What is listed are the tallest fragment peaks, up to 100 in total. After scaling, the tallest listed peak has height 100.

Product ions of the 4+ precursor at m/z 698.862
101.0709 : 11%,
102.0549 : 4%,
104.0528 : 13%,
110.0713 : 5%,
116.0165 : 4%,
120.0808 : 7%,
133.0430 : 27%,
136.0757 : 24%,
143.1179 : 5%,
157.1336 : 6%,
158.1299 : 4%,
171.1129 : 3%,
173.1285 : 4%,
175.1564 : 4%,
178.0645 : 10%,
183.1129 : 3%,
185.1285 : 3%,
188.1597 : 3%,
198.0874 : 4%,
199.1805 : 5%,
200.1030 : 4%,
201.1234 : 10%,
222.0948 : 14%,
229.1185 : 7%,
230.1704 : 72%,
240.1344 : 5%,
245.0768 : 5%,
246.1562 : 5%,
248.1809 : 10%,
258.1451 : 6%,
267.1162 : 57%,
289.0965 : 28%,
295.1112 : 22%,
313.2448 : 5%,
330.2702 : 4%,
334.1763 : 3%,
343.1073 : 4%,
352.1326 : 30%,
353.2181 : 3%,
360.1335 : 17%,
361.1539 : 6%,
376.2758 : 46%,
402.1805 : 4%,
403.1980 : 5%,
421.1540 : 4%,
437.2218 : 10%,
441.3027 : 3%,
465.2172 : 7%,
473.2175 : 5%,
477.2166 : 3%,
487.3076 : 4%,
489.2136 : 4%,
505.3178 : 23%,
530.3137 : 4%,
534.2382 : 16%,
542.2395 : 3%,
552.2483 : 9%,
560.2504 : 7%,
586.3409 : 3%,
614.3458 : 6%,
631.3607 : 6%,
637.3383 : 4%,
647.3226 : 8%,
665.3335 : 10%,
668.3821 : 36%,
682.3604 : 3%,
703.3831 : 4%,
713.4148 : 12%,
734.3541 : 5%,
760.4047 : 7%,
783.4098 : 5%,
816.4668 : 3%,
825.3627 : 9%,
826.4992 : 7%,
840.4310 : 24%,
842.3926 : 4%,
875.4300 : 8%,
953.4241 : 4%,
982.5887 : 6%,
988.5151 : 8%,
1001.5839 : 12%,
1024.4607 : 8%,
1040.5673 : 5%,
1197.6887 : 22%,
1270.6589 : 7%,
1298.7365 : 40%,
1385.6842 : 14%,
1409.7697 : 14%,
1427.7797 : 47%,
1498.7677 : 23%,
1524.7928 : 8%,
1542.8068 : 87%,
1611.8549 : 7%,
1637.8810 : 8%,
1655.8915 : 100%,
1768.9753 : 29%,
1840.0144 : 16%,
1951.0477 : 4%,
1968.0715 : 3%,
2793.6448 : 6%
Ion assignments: 376.2758 y1, 505.3178 y2, 668.3821 y3, 783.4098 y4, 840.4310 y5, 1197.6887 y6, 1298.7365 y7, 1427.7797 y8, 1542.8068 y9, 1655.8915 y10, 1768.9753 y11, 1840.0144 y12, 1968.0715 y13, 295.1112 b2, 352.1326 b3, 465.2172 b4, 552.2483 b5, 665.3335 b6, 825.3627 b7, 953.4241 b8, 1024.4607 b9, 487.3076 y2-H2O, 1409.7697 y8-H2O, 1524.7928 y9-H2O, 1637.8810 y10-H2O, 1951.0477 y13-NH3, 534.2382 b5-H2O, 647.3226 b6-H2O, 267.1162 a2, 437.2218 a4, 637.3383 a6, 143.1179 int. GI-CO, 157.1336 int. AI-CO, 171.1129 int. GI, 173.1285 int. IS-CO, 183.1129 int. IS-H2O, 185.1285 int. AI, 200.1030 int. QA, 201.1234 int. IS, 229.1185 int. LD, 240.1344 int. GIS-H2O, 245.0768 int. DE, 258.1451 int. GIS, 289.0965 int. C[+57.0215]Q, 334.1763 int. YGI, 360.1335 int. C[+57.0215]QA, 361.1539 int. SLC[+57.0215], 402.1805 int. LC[+57.0215]Q, 473.2175 int. LC[+57.0215]QA, 489.2136 int. SLC[+57.0215]Q, 530.3137 int. K[+229.1629]GD, 631.3607 int. TK[+229.1629]GD, 703.3831 int. DETK[+229.1629], 101.0709 immonium Q, 102.0549 immonium E, 104.0528 immonium M, 133.0430 immonium C(cam), 136.0757 immonium Y, 230.1704 tag ion
Leading candidate: MYGISLC[+57.0215]QAILDETK[+229.1629]GDYEK[+229.1629]
Probability: 0.99
Modified residues: carbamidomethylation on C7, a TMT 6/10/11-plex tag on K15 and a TMT 6/10/11-plex tag on K20
Calculated monoisotopic mass: 2791.4178 Da
Backbone bonds with an ion: 18 of 19
Protein match: Annexin A1 (ANXA1, P04083)
Residues: 318-337
Neutral mass: 2791.419 Da
Order taken from the database: M1-Y2

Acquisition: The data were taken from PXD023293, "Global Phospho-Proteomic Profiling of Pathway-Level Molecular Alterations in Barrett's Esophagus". organism=Homo sapiens. Digestion protease: trypsin. Instrument used: Q Exactive HF-X. Where isotope peaks gave a fragment's charge, it was converted to its singly charged m/z.